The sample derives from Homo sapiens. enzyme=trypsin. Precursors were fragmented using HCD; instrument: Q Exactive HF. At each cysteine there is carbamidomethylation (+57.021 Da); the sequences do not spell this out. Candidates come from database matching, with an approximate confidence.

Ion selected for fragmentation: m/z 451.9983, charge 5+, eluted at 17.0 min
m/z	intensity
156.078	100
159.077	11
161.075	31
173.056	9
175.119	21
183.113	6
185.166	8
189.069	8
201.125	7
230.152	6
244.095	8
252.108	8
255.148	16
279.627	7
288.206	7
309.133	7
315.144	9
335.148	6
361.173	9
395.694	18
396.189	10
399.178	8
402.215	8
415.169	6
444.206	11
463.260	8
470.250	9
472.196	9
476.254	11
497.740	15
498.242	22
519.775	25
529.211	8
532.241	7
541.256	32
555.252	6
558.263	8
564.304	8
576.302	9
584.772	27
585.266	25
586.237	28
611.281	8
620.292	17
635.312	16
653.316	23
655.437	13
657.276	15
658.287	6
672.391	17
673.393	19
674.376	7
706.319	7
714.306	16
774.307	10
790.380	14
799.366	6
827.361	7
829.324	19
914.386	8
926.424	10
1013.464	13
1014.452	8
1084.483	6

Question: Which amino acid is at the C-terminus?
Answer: Histidine, H.

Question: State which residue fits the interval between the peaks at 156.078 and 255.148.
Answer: Taking the difference yields 99.070, in agreement with valine (V), residue mass 99.068.

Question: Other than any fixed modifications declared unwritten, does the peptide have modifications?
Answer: No, nothing to report.

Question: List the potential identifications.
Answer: GMGGHGYGGAGDASSGFHGGHFVH 99%

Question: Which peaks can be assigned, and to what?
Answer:
y(1): 156.08
y(10)²⁺: 541.26
a(2): 161.08
y(11)²⁺: 584.77
y(6): 653.32
y(7)²⁺: 395.69
y(12)²⁺: 620.29
y(2): 255.15
y(9)²⁺: 497.74
y(7): 790.38
int. AS: 159.08
b(9): 774.31
y(10)³⁺: 361.17
int. GD: 173.06
int. GFHG: 399.18
int. AGD: 244.10
y(3): 402.22
b(2): 189.07
y(12)-H2O²⁺: 611.28
y(14)²⁺: 706.32
int. GGHG: 309.13

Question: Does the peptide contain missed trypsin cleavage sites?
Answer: No site was missed.